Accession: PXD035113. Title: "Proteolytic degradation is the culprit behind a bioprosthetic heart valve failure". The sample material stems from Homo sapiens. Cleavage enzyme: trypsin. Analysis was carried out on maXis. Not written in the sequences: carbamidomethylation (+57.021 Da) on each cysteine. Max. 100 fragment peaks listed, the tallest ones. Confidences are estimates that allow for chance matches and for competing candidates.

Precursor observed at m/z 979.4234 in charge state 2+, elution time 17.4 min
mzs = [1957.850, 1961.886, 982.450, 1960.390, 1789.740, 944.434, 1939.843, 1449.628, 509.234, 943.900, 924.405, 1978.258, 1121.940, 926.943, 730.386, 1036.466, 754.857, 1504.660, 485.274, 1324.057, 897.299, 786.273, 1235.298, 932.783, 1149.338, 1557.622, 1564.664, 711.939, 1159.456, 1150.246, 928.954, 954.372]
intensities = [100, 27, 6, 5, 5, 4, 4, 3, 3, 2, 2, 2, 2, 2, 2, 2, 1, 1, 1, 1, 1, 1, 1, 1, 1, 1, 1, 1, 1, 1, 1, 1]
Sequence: APPQDPSCCSGALYYGSK
How sure: high
Competing matches: n/a
PTMs: only the fixed ones; Monoisotopic mass: 1956.8346 Da; Error: -1.2 ppm; Explained intensity: 61%; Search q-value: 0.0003; Protein match: Inter-alpha-trypsin inhibitor heavy chain H2 (ITIH2, P19823); Position in protein: 643-660; Taxon: Homo sapiens; Residues whose order the peaks leave open: P3-Q4, P6-A12, L13-K18
Peak identities: 509.234 b5, 730.386 y6, 943.900 y17++, 1449.628 y13, 1564.664 y14, 1789.740 y16, 1957.850 prec